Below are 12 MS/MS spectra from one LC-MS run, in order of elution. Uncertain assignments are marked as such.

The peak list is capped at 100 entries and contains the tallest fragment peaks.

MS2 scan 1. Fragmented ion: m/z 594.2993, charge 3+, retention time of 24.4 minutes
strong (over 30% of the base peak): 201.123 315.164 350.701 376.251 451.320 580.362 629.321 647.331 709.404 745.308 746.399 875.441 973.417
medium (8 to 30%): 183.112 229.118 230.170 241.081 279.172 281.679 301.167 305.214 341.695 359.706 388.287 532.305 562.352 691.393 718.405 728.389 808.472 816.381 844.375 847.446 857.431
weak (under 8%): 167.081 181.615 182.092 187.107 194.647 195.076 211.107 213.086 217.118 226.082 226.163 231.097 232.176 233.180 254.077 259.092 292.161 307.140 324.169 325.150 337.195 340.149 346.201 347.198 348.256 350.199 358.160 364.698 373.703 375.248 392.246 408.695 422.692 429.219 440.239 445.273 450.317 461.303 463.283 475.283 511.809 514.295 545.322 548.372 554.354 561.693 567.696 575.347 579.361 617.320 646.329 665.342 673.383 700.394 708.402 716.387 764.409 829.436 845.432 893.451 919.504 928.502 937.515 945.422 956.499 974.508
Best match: (tmtpro)-ASS(ph)DVEVEEK(tmtpro) (prob. 98%)
Fragment assignments: 451.320: y1; 226.163: y1^2; 580.362: y2; 709.404: y3; 808.472: y4; 937.515: y5; 376.251: b1; 463.283: b2; 745.308: b4; 844.375: b5; 973.417: b6; 562.352: y2-H2O; 281.679: y2-H2O^2; 691.393: y3-H2O; 346.201: y3-H2O^2; 919.504: y5-H2O; 445.273: b2-H2O; 532.305: b3-H3PO4; 647.331: b4-H3PO4; 746.399: b5-H3PO4; 875.441: b6-H3PO4; 974.508: b7-H3PO4; 348.256: a1; 816.381: a5; 945.422: a6; 201.123: internal VE-CO; 211.107: internal VE-H2O; 229.118: internal VE; 231.097: internal EE-CO; 241.081: internal EE-H2O; 259.092: internal EE; 340.149: internal EVE-H2O; 358.160: internal EVE; 305.214: cleaved tag

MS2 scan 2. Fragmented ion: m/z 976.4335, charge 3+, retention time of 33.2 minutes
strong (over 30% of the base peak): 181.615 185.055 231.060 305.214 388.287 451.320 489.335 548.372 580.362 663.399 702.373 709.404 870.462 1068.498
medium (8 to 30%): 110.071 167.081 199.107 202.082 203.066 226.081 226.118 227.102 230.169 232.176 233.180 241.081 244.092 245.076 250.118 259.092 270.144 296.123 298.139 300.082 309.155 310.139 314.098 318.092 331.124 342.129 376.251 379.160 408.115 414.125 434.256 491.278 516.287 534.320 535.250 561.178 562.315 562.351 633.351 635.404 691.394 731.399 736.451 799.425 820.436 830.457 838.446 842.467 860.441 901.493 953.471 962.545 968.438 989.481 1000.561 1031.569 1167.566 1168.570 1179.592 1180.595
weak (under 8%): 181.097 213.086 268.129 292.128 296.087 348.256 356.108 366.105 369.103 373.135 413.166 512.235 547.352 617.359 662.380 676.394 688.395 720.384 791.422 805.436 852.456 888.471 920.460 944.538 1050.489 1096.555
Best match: (tmtpro)-EGAAS(ph)PAPET(ph)PQPTS(ph)PETSPK(tmtpro) (prob. 80%); else (tmtpro)-EGAAS(ph)PAPETPQPT(ph)S(ph)PETSPK(tmtpro) (prob. 15%)
The doubt is over which residue is modified.
Fragment assignments for the first candidate: 451.320: y1; 548.372: y2; 635.404: y3; 736.451: y4; 962.545: y6; 434.256: b1; 491.278: b2; 562.315: b3; 633.351: b4; 968.438: b7; 944.538: y6-H2O; 1031.569: y7-H3PO4; 516.287: y7-H3PO4^2; 702.373: b5-H3PO4; 799.425: b6-H3PO4; 870.462: b7-H3PO4; 1096.555: b9-H3PO4; 534.320: a3; 298.139: internal APE; 366.105: internal PTS(ph); 408.115: internal PET(ph); 512.235: internal PETSP; 305.214: cleaved tag

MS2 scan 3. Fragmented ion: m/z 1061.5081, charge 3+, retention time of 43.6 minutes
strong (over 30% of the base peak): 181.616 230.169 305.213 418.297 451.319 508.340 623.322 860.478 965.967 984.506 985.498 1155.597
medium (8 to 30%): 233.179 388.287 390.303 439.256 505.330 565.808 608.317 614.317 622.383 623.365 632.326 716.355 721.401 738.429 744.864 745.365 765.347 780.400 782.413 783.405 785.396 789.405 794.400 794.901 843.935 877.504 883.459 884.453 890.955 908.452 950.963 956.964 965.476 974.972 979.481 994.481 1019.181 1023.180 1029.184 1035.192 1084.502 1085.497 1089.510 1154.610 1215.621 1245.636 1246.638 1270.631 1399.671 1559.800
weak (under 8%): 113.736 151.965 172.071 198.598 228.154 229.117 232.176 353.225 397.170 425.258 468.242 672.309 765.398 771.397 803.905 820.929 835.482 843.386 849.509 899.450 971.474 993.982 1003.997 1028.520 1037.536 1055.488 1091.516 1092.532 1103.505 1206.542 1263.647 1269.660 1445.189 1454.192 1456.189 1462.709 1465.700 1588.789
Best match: (tmtpro)-LSSERPSS(ph)DGEGVVEN(deam)GITTC(cam)NGK(tmtpro) (prob. 90%)
Fragment assignments: 451.319: y1; 508.340: y2; 622.383: y3; 782.413: y4; 883.459: y5; 984.506: y6; 1154.610: y8; 418.297: b1; 505.330: b2; 721.401: b4; 877.504: b5; 439.256: b5^2; 672.309: b9^2; 765.347: b11^2; 843.386: b13^2; 860.478: b5-NH3; 565.808: b8-H3PO4^2; 1245.636: b9-H3PO4; 623.322: b9-H3PO4^2; 716.355: b11-H3PO4^2; 744.864: b12-H3PO4^2; 794.400: b13-H3PO4^2; 843.935: b14-H3PO4^2; 908.452: b15-H3PO4^2; 965.967: b16-H3PO4^2; 994.481: b17-H3PO4^2; 390.303: a1; 849.509: a5; 172.071: internal NG; 229.117: internal VE; 305.213: cleaved tag; 745.365: b12-H3PO4^2 M+1; 794.901: b13-H3PO4^2 M+1; 1246.638: b9-H3PO4 M+1

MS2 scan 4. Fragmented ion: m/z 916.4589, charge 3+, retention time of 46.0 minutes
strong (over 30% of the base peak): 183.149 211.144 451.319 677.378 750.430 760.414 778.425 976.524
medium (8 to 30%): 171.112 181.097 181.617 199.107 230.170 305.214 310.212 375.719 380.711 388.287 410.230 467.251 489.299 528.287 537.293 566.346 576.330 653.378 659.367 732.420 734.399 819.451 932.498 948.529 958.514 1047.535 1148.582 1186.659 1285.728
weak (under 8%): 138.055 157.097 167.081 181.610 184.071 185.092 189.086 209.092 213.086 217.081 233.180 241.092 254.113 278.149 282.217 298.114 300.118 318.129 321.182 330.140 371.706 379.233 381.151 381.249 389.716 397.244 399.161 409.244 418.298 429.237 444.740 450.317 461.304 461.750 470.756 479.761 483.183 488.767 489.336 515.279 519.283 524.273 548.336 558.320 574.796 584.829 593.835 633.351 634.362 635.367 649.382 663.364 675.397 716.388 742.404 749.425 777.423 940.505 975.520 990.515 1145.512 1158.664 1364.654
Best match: (tmtpro)-PSSTTPTPLVSETGGNS(ph)PSDK(tmtpro) (prob. 99%)
Fragment assignments: 451.319: y1; 566.346: y2; 653.378: y3; 750.430: y4; 375.719: y4^2; 1145.512: y8; 489.299: b2; 576.330: b3; 677.378: b4; 778.425: b5; 976.524: b7; 1186.659: b9; 1285.728: b10; 635.367: y3-H2O; 732.420: y4-H2O; 819.451: y5-H3PO4; 410.230: y5-H3PO4^2; 467.251: y6-H3PO4^2; 990.515: y7-H3PO4; 1047.535: y8-H3PO4; 524.273: y8-H3PO4^2; 1148.582: y9-H3PO4; 574.796: y9-H3PO4^2; 1364.654: y11-H3PO4; 558.320: b3-H2O; 659.367: b4-H2O; 760.414: b5-H2O; 958.514: b7-H2O; 461.304: a2; 548.336: a3; 649.382: a4; 948.529: a7; 1158.664: a9; 157.097: internal PS-CO; 167.081: internal PS-H2O; 171.112: internal TP-CO; 181.097: internal TP-H2O; 183.149: internal PL-CO; 185.092: internal PS; 189.086: internal ST; 199.107: internal TP; 211.144: internal PL; 217.081: internal SE; 300.118: internal PSD; 310.212: internal PLV; 318.129: internal SET; 330.140: internal TGGN; 397.244: internal PLVS; 409.244: internal PTPL; 305.214: cleaved tag

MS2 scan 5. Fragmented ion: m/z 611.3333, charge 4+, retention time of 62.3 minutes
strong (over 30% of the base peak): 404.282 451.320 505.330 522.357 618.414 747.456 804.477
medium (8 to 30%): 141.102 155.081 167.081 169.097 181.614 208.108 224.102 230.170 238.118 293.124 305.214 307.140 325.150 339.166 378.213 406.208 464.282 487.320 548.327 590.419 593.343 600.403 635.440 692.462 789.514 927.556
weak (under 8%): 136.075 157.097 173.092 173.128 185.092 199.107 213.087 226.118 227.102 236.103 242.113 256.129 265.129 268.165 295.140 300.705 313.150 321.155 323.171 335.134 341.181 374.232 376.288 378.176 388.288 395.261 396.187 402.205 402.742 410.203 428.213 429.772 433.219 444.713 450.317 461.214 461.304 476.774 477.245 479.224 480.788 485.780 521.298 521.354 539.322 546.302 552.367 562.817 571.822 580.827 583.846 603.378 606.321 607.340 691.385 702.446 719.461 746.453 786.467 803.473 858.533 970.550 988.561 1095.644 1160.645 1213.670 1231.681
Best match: (tmtpro)-VTLEGPSATAPASS(ph)PGLAK(tmtpro) (prob. 90%)
Fragment assignments: 451.320: y1; 522.357: y2; 635.440: y3; 692.462: y4; 789.514: y5; 395.261: y5^2; 606.321: y9^2; 404.282: b1; 505.330: b2; 618.414: b3; 747.456: b4; 804.477: b5; 988.561: b7; 1160.645: b9; 1231.681: b10; 858.533: y6-H3PO4; 429.772: y6-H3PO4^2; 487.320: b2-H2O; 600.403: b3-H2O; 786.467: b5-H2O; 970.550: b7-H2O; 1213.670: b10-H2O; 376.288: a1; 590.419: a3; 719.461: a4; 141.102: internal AP-CO; 155.081: internal GP; 157.097: internal PS-CO; 167.081: internal PS-H2O; 169.097: internal AP; 173.092: internal AT; 185.092: internal PS; 224.102: internal GPS-H2O; 238.118: internal PSA-H2O; 242.113: internal GPS; 256.129: internal PSA; 268.165: internal PGL; 313.150: internal GPSA; 341.181: internal ATAP; 428.213: internal PSATA; 305.214: cleaved tag

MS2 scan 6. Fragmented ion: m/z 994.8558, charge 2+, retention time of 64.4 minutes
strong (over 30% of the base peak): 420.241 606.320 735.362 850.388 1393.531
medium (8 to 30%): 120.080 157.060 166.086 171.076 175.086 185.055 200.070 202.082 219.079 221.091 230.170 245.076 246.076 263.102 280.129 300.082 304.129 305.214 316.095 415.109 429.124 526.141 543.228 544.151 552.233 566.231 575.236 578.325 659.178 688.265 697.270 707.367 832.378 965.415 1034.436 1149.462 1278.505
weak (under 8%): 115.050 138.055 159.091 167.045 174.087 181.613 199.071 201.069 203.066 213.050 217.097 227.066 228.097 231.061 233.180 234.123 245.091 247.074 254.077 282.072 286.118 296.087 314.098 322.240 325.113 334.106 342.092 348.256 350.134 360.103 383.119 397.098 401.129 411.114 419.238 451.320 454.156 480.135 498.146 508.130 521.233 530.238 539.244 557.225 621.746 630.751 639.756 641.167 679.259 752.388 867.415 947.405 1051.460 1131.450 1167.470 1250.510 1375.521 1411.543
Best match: (tmtpro)-DWEDDS(ph)DEDMSNF (prob. 99%)
Fragment assignments: 166.086: y1; 280.129: y2; 420.241: b1; 606.320: b2; 735.362: b3; 850.388: b4; 965.415: b5; 263.102: y2-NH3; 350.134: y3-NH3; 832.378: b4-H2O; 947.405: b5-H2O; 1034.436: b6-H3PO4; 1149.462: b7-H3PO4; 1278.505: b8-H3PO4; 1393.531: b9-H3PO4; 578.325: a2; 707.367: a3; 174.087: internal SN-CO; 201.069: internal MS-H2O; 202.082: internal SN; 203.066: internal DD-CO; 219.079: internal MS; 227.066: internal ED-H2O; 231.061: internal DD; 245.076: internal ED; 247.074: internal DM; 316.095: internal DMS-H2O; 334.106: internal DMS; 342.092: internal EDD-H2O; 360.103: internal EDD; 120.080: immonium F; 159.091: immonium W; 305.214: cleaved tag

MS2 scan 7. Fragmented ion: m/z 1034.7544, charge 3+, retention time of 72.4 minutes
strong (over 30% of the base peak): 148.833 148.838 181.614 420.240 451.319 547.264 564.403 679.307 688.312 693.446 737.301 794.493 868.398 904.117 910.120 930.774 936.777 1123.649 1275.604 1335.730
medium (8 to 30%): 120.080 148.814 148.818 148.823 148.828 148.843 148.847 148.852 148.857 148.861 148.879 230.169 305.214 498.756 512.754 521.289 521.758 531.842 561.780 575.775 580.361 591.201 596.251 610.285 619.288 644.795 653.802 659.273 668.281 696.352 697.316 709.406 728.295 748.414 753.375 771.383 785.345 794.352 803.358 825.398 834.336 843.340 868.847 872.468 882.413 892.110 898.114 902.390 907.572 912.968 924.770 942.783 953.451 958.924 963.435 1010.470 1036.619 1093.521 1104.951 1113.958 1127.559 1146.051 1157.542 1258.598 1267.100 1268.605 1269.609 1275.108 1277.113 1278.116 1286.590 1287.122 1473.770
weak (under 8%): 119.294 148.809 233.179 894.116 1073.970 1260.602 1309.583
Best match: (tmtpro)-DTYS(ph)DRS(ph)GSS(ph)S(ph)PDSEITELK(tmtpro) (prob. 55%); else (tmtpro)-DTYSDRS(ph)GS(ph)S(ph)S(ph)PDSEITELK(tmtpro) (prob. 20%); else (tmtpro)-DTYS(ph)DRSGS(ph)S(ph)S(ph)PDSEITELK(tmtpro) (prob. 10%)
The doubt is over which residue is modified.
Fragment assignments for the first candidate: 451.319: y1; 564.403: y2; 693.446: y3; 794.493: y4; 907.572: y5; 1036.619: y6; 1123.649: y7; 1335.730: y9; 420.240: b1; 521.289: b2; 753.375: b4-H3PO4; 868.398: b5-H3PO4; 512.754: b6-H3PO4^2; 596.251: b7-H3PO4^2; 668.281: b9-H3PO4^2; 305.214: cleaved tag

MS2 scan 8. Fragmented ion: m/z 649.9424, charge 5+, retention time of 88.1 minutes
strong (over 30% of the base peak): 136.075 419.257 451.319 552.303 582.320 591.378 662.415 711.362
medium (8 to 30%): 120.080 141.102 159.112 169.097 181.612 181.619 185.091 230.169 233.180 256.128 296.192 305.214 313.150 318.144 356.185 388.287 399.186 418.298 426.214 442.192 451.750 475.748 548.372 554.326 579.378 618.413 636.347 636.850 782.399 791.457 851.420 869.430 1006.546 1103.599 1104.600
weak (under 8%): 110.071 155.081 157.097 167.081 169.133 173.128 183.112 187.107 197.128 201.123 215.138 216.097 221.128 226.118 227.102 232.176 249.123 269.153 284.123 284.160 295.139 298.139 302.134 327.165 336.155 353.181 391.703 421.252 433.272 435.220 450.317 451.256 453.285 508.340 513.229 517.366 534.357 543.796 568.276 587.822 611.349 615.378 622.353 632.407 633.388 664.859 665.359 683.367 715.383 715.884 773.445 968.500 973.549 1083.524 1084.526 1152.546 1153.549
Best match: (tmtpro)-NYEASVDSLTFSVVTGPAPSQEAGT(-h2o)K(tmtpro) (prob. 90%)
Fragment assignments: 451.319: y1; 534.357: y2; 591.378: y3; 296.192: y3^2; 662.415: y4; 791.457: y5; 1006.546: y7; 1103.599: y8; 552.303: y8^2; 587.822: y9^2; 636.347: y10^2; 664.859: y11^2; 715.383: y12^2; 419.257: b1; 582.320: b2; 711.362: b3; 782.399: b4; 869.430: b5; 968.500: b6; 1083.524: b7; 773.445: y5-H2O; 451.256: y6-H2O^2; 451.750: y6-NH3^2; 543.796: y8-NH3^2; 851.420: b5-H2O; 1152.546: b8-H2O; 554.326: a2; 683.367: a3; 141.102: internal PA-CO; 155.081: internal GP; 157.097: internal PS-CO; 159.112: internal SV-CO; 167.081: internal PS-H2O; 169.097: internal PA; 173.128: internal SL-CO; 183.112: internal SL-H2O; 185.091: internal PS; 187.107: internal SV; 197.128: internal LT-H2O; 201.123: internal SL; 215.138: internal LT; 216.097: internal SQ; 221.128: internal TF-CO; 226.118: internal GPA; 249.123: internal TF; 256.128: internal TGP; 284.123: internal SVD-H2O; 295.139: internal PSQ-H2O; 302.134: internal SVD; 313.150: internal PSQ; 318.144: internal TFS-H2O; 327.165: internal TGPA; 336.155: internal TFS; 353.181: internal PAPS; 435.220: internal TFSV; 442.192: internal PSQE; 513.229: internal PSQEA; 120.080: immonium F; 136.075: immonium Y; 305.214: cleaved tag; 636.850: y10^2 M+1; 665.359: y11^2 M+1; 715.884: y12^2 M+1; 1084.526: b7 M+1; 1104.600: y8 M+1; 1153.549: b8-H2O M+1

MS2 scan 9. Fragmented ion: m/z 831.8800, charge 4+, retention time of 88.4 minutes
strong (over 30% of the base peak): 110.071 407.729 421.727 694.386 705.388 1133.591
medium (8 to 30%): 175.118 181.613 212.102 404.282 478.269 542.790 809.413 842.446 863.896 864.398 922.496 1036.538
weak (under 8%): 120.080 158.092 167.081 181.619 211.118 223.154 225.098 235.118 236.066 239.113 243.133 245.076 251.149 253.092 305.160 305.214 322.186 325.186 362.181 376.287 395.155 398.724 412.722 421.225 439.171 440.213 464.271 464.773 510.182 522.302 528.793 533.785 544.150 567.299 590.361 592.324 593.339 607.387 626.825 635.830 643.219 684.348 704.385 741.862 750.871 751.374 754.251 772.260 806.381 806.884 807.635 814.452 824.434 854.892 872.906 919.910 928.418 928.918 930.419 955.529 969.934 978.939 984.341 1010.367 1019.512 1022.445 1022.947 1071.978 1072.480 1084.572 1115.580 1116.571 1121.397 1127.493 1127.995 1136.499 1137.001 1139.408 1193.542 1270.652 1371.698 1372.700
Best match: (tmtpro)-VWDHIEVS(ph)DDEDETHPNIDTASLFR (prob. 99%)
Fragment assignments: 175.118: y1; 322.186: y2; 522.302: y4; 593.339: y5; 694.386: y6; 809.413: y7; 922.496: y8; 1036.538: y9; 1133.591: y10; 567.299: y10^2; 1270.652: y11; 635.830: y11^2; 1371.698: y12; 750.871: y13^2; 872.906: y15^2; 930.419: y16^2; 404.282: b1; 590.361: b2; 705.388: b3; 842.446: b4; 421.727: b4^2; 955.529: b5; 478.269: b5^2; 1084.572: b6; 542.790: b6^2; 592.324: b7^2; 158.092: y1-NH3; 305.160: y2-NH3; 1019.512: y9-NH3; 1115.580: y10-H2O; 1116.571: y10-NH3; 864.398: y15-NH3^2; 1022.445: y18-H3PO4^2; 1071.978: y19-H3PO4^2; 1136.499: y20-H3PO4^2; 824.434: b4-H2O; 412.722: b4-H2O^2; 533.785: b6-H2O^2; 684.348: b9-H3PO4^2; 741.862: b10-H3PO4^2; 806.381: b11-H3PO4^2; 863.896: b12-H3PO4^2; 928.418: b13-H3PO4^2; 978.939: b14-H3PO4^2; 376.287: a1; 814.452: a4; 211.118: internal TH-CO; 212.102: internal PN; 223.154: internal HI-CO; 225.098: internal DH-CO; 235.118: internal HP; 239.113: internal TH; 243.133: internal IE; 245.076: internal DE; 251.149: internal HI; 253.092: internal DH; 325.186: internal PNI; 439.171: internal WDH; 440.213: internal PNID; 110.071: immonium H; 120.080: immonium F; 305.214: cleaved tag; 751.374: y13^2 M+1; 806.884: b11-H3PO4^2 M+1; 928.918: b13-H3PO4^2 M+1; 1022.947: y18-H3PO4^2 M+1; 1072.480: y19-H3PO4^2 M+1; 1137.001: y20-H3PO4^2 M+1; 1372.700: y12 M+1

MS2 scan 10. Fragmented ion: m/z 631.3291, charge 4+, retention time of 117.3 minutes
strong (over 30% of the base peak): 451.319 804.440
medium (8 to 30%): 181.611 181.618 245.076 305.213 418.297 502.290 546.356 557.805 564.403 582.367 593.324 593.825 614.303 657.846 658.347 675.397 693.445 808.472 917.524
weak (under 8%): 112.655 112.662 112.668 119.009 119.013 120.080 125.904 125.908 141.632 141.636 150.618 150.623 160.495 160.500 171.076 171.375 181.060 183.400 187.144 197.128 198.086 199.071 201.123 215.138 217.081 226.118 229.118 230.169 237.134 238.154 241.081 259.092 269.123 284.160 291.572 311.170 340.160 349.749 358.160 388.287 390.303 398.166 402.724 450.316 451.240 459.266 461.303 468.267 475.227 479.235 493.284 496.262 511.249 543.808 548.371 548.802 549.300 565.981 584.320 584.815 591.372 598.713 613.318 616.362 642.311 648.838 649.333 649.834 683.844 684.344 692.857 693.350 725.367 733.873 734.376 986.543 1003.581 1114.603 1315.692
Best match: (tmtpro)-LQEELS(ph)QAESTIDELK(tmtpro) with an M+1 precursor (prob. 99%)
Fragment assignments: 451.319: y1; 564.403: y2; 693.445: y3; 808.472: y4; 418.297: b1; 546.356: b2; 675.397: b3; 804.440: b4; 917.524: b5; 986.543: b6-H3PO4; 1114.603: b7-H3PO4; 390.303: a1; 358.160: internal IDE; 305.213: cleaved tag

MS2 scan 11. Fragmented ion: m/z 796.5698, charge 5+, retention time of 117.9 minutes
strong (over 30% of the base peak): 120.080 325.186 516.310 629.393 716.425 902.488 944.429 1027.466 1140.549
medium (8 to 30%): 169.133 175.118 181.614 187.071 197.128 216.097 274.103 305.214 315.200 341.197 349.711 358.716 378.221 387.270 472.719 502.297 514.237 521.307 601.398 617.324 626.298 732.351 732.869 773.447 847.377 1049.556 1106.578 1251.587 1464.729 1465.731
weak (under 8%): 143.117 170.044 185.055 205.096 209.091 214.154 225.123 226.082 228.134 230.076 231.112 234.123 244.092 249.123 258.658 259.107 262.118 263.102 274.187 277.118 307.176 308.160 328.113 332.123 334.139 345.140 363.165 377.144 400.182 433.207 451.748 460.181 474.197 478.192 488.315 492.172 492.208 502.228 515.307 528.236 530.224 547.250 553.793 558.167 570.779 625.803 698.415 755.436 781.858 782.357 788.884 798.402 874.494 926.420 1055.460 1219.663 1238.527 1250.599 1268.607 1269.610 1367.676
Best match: (tmtpro)-PNISGEFGLDNFDSQFTNEPVQLT(ph)PDDDDIVR (prob. 99%)
Fragment assignments: 175.118: y1; 274.187: y2; 387.270: y3; 502.297: y4; 617.324: y5; 732.351: y6; 847.377: y7; 944.429: y8; 472.719: y8^2; 1238.527: y10; 781.858: y13^2; 1027.466: y17^2; 516.310: b2; 629.393: b3; 716.425: b4; 773.447: b5; 902.488: b6; 1049.556: b7; 1106.578: b8; 1219.663: b9; 926.420: y8-H2O; 514.237: y9-H3PO4^2; 1140.549: y10-H3PO4; 570.779: y10-H3PO4^2; 1268.607: y11-H3PO4; 1367.676: y12-H3PO4; 1464.729: y13-H3PO4; 732.869: y13-H3PO4^2; 698.415: b4-H2O; 755.436: b5-H2O; 488.315: a2; 601.398: a3; 874.494: a6; 169.133: internal PV-CO; 187.071: internal GE; 197.128: internal PV; 205.096: internal FG; 216.097: internal SQ; 226.082: internal NE-H2O; 228.134: internal NI; 230.076: internal DN; 231.112: internal FT-H2O; 234.123: internal NF-CO; 244.092: internal NE; 249.123: internal FT; 259.107: internal EF-H2O; 262.118: internal NF; 263.102: internal FD; 274.103: internal SGE; 277.118: internal EF; 325.186: internal PVQ; 328.113: internal PDD; 334.139: internal GEF; 345.140: internal TNE; 363.165: internal SQF; 377.144: internal DNF; 400.182: internal GLDN; 433.207: internal FGLD; 478.192: internal FDSQ; 492.172: internal DNFD; 492.208: internal FTNE; 558.167: internal PDDDD; 120.080: immonium F; 305.214: cleaved tag; 782.357: y13^2 M+1; 1269.610: y11-H3PO4 M+1; 1465.731: y13-H3PO4 M+1

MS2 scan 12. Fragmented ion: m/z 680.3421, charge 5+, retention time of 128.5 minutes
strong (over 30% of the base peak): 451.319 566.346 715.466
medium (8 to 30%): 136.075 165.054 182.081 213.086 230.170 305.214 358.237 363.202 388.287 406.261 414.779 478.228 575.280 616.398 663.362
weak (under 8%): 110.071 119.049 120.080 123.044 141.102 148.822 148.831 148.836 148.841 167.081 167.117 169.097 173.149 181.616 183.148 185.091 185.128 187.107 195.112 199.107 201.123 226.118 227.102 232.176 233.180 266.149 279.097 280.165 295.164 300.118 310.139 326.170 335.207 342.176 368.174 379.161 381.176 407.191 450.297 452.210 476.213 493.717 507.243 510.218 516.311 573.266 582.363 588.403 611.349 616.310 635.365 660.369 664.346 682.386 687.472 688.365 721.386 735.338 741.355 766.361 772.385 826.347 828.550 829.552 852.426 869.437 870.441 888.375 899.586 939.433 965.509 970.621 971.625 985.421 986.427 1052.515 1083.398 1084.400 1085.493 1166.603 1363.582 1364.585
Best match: (tmtpro)-TPLVLAAPPPDS(ph)PPAEDVYDVPPPAPDLY (prob. 65%); else (tmtpro)-TPLVLAAPPPDSPPAEDVY(ph)DVPPPAPDLY (prob. 25%)
The doubt is over which residue is modified.
Fragment assignments for the first candidate: 182.081: y1; 295.164: y2; 507.243: y4; 772.385: y7; 869.437: y8; 406.261: b1; 616.398: b3; 715.466: b4; 828.550: b5; 899.586: b6; 970.621: b7; 588.403: a3; 687.472: a4; 266.149: internal APP; 310.139: internal PPD; 326.170: internal PDL; 363.202: internal APPP; 381.176: internal PAPD; 407.191: internal PPPD; 478.228: internal PPAPD; 510.218: internal PPAED; 575.280: internal PPPAPD; 136.075: immonium Y; 305.214: cleaved tag; 829.552: b5 M+1; 971.625: b7 M+1

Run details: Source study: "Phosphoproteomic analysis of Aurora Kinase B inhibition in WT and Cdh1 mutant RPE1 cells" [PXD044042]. Material from Homo sapiens was analysed. Sample details: strain: RPE1; material: cells; tmt mix: wild type and Cdh1 mutant, barasertib and untreated. Enzyme used for proteolysis: trypsin. Recorded with HCD fragmentation (instrument: Orbitrap Eclipse).